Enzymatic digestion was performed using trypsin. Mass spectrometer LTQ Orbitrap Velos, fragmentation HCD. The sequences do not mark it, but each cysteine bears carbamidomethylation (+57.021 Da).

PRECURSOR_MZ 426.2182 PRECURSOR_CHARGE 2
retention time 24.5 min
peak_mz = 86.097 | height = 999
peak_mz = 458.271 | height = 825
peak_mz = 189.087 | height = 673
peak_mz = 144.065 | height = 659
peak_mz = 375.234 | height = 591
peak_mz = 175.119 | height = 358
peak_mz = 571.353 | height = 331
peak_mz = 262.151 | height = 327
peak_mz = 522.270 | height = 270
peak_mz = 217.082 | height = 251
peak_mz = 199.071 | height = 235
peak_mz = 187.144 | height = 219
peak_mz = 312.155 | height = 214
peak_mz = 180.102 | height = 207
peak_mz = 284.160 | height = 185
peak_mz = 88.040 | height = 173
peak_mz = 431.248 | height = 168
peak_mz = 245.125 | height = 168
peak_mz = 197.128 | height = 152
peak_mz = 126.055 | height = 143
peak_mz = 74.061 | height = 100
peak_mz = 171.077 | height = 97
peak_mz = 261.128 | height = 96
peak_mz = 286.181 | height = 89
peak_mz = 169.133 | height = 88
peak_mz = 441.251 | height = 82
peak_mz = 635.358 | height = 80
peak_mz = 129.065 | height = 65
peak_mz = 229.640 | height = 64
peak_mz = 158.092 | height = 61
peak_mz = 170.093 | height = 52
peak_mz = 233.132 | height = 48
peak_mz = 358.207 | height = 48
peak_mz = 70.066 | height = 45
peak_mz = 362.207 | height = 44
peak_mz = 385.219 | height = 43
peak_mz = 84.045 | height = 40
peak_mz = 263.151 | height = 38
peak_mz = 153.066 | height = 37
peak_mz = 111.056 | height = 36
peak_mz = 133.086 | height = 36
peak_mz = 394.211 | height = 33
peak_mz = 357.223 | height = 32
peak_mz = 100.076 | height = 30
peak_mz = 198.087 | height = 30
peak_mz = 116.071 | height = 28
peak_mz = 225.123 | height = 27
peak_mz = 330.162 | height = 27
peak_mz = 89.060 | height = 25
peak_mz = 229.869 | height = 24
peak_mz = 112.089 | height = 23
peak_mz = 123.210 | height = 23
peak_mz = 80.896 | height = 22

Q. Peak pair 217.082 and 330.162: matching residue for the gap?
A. Here the gap is 113.080, a match for leucine or isoleucine (L/I) with its residue mass of 113.084.

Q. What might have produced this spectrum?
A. DTLM[Oxidation]ISR
P(correct): 99%

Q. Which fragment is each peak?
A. 86.10 [imm L/I], 458.27 [y4-64], 189.09 [a2], 375.23 [y3], 175.12 [y1], 571.35 [y5-64], 262.15 [y2], 522.27 [y4], 217.08 [b2], 199.07 [b2-18], 312.16 [b3-18], 88.04 [a1], 245.13 [y2-17], 74.06 [imm T], 261.13 [internal LM[Oxidation]], 635.36 [y5], 158.09 [y1-17], 233.13 [internal LM[Oxidation]-28], 358.21 [y3-17], 357.22 [y3-18], 330.16 [b3]

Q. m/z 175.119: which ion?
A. m/z 175.119 is due to y1, that is, the last residue (R), charge 1+.